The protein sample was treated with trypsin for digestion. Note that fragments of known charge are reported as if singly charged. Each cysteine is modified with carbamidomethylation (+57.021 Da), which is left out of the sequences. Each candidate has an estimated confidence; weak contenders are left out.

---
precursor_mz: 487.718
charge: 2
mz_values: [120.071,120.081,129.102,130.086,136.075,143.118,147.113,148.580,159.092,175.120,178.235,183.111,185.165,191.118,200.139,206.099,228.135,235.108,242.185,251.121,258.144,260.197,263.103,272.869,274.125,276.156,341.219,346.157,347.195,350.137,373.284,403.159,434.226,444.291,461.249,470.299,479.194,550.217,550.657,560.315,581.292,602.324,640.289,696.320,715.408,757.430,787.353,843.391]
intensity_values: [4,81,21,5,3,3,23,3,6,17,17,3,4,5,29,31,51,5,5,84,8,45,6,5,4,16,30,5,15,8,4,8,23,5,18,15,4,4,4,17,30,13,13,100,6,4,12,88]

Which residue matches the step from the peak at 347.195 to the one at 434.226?
The step is 87.031; serine (S) has residue mass 87.032 and matches it.

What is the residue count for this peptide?
8 residues.

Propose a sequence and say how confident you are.
* MFDFSAEK (confidence 0.99)

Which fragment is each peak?
147.113,y1
276.156,y2
347.195,y3
434.226,y4
581.292,y5
696.320,y6
843.391,y7
129.102,y1-18
130.086,y1-17
258.144,y2-18
251.121,a2
235.108,internal FS
263.103,internal FD
350.137,internal DFS
120.081,imm(F)

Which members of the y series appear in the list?
y1, y2, y3, y4, y5, y6 and y7.

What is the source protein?
SFRICE_008216 (SFRICE_008216, A0A2H1V9V9, Spodoptera frugiperda), residues 93 to 100; the same sequence is also encoded elsewhere (other genes: 2).

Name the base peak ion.
The ion y6 accounts for m/z 696.320: the last 6 residues (DFSAEK), charge 1+.

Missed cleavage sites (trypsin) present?
No.